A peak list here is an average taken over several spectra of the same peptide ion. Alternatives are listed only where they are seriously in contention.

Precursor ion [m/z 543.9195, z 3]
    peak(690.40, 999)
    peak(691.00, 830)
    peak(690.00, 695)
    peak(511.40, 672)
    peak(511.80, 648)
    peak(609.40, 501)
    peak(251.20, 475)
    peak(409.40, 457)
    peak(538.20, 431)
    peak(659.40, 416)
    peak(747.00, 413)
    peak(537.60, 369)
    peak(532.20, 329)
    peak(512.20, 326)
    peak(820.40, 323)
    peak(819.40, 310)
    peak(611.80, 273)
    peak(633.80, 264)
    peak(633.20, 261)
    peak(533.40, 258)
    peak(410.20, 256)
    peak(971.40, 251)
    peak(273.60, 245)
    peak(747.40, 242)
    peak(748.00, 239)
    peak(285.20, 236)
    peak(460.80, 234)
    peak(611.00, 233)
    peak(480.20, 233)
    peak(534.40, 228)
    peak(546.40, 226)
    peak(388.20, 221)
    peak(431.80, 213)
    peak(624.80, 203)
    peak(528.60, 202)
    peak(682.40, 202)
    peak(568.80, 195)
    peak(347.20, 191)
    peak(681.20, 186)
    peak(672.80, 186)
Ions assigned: y11++ = 690.40, y8++ = 511.40, b5 = 609.40, b2 = 251.20, y3 = 409.40, precursor-H2O+++ = 538.20, y5 = 659.40, y12++ = 747.00, y6 = 819.40, y10++ = 633.20, b8 = 971.40, y7++ or y11+++ = 460.80, y4 = 546.40, y9++ = 568.80
Proposed peptide: HLNEDTTC[+57.0215]LHFSR, 99%
PTMs: carbamidomethylation on C8
Formula: C68H104N22O23S
Backbone bonds with an ion: 9 of 12
Order not shown by the fragments: F11-R13

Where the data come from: Organism of origin: Danio rerio. The technique used to fragment the peptides was CID. Expect fragment mass errors of up to 0.5 m/z.